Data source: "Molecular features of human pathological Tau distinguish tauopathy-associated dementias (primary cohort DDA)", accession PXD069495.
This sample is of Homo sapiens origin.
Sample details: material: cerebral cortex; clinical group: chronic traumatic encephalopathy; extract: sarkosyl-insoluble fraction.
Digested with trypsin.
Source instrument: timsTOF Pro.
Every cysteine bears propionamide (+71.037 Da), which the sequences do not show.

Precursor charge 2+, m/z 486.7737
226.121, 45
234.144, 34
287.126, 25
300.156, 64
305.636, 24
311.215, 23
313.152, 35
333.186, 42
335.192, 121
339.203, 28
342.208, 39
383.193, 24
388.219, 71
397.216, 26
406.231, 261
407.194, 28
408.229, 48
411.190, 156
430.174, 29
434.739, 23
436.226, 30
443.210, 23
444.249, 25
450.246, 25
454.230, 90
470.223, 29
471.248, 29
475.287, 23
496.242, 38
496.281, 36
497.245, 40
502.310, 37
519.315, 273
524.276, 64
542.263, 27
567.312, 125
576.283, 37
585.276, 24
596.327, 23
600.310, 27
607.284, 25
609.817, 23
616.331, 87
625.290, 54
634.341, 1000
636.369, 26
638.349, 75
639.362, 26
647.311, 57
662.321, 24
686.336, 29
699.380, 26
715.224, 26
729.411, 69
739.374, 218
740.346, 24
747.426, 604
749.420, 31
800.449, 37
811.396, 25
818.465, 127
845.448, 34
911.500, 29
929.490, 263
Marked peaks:
234.144 y2
335.192 y3
406.231 y4
519.315 y5
634.341 y6
747.426 y7
818.465 y8
226.121 b3
339.203 b4
454.230 b5
567.312 b6
638.349 b7
388.219 y4-H2O
616.331 y6-H2O
729.411 y7-H2O
800.449 y8-H2O
436.226 b5-H2O
300.156 int. AID
383.193 int. T(-18.01)AID
Ranking:
  AT(-18.01)AIDIATSK 85%
Formula: C42H73N11O15; Calculated monoisotopic mass: 971.5288 Da; Matched intensity: 62%; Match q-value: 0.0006; Protein: Heat shock 70 kDa protein 12A (HSPA12A, O43301); Position in protein: 655-664; Neutral mass: 971.533 Da; Stretches of unproven order: A1-T2, S9-K10